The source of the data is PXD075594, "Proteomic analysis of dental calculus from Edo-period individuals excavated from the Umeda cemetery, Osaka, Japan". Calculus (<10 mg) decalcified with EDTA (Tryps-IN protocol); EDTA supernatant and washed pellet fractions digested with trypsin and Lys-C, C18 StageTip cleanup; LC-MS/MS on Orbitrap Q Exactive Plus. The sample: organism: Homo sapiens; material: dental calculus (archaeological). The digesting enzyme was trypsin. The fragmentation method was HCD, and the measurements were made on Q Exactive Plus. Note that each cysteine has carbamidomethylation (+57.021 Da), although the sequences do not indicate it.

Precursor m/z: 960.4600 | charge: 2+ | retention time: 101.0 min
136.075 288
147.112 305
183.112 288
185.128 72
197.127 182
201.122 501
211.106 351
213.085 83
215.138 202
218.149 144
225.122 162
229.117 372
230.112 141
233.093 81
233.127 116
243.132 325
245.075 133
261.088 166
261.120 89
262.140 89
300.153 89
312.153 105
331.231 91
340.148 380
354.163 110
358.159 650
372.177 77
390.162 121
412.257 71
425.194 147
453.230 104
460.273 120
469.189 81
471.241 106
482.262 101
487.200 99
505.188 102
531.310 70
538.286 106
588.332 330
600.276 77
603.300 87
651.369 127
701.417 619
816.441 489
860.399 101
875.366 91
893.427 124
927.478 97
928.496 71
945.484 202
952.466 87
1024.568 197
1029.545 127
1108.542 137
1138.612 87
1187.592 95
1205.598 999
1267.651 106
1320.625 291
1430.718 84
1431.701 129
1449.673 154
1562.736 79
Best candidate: EVELEDPYEDLGAQ(deam)LAK
Estimated probability: 99%
Modifications: deamidation on Q14
Chemical formula: C84H130N18O33
Matched intensity: 74%
Bonds covered: 15 of 16
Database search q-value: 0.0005
Neutral mass: 1918.905 Da
Order not shown by the fragments: E1-V2
Peak identities:
y11+	1205.598
b3+	358.159
y7+	701.417
a2+	201.122
y8+	816.441
b3-H2O+	340.148
b2+	229.117
b2-H2O+	211.106
y6+	588.332
internal EL	243.132
y1+	147.112
y12+	1320.625
Y immonium	136.075
internal EL-CO	215.138
y9+	945.484
internal EL-H2O	225.122
y13+	1449.673
y2+	218.149
y10+	1108.542
internal ED	245.075
internal PYE	390.162
y4+	460.273
internal PY-CO	233.127
internal ELE-H2O	354.163
b4+	471.241
b4-H2O+	453.230
internal EDPY	505.188
internal ELED	487.200
y9-H2O+	927.478
y11-H2O+	1187.592
y3+	331.231
internal PY	261.120
y11++	603.300
internal DP	213.085
y14+	1562.736
internal ELE	372.177
internal LA	185.128
y5+	531.310